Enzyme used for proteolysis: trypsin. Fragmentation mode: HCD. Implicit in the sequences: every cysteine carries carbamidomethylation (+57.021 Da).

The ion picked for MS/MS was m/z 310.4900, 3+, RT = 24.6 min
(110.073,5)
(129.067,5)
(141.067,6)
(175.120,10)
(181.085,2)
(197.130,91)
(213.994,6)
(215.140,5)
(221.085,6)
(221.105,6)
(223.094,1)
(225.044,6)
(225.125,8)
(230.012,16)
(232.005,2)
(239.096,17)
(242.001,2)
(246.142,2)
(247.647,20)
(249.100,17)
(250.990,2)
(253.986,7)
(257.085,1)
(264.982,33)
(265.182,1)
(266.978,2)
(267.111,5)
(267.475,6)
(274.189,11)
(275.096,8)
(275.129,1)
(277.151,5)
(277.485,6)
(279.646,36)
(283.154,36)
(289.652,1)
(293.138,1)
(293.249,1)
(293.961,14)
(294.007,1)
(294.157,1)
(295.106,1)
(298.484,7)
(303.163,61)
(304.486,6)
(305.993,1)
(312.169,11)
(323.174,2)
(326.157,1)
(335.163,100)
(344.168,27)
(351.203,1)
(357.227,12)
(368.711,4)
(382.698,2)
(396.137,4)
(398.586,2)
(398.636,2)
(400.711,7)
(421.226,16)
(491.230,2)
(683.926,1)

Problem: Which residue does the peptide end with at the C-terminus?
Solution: Arginine, symbol R.

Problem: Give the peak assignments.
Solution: 110.07 imm(H) | 175.12 y1 | 215.14 a2 | 225.13 b2-H2O | 247.65 y4-CH4SO^2 | 267.48 y6^3 | 274.19 y2 | 279.65 y4^2 | 304.49 prec-H2O^3 | 312.17 y5-CH4SO^2 | 335.16 y5-H2O^2 | 344.17 y5^2 | 357.23 y3-CH4SO | 368.71 y6-CH4SO^2 | 400.71 y6^2 | 421.23 y3 | 491.23 b4-H2O

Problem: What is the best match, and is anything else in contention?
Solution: ELEHM(ox)VR
Estimated probability: 99%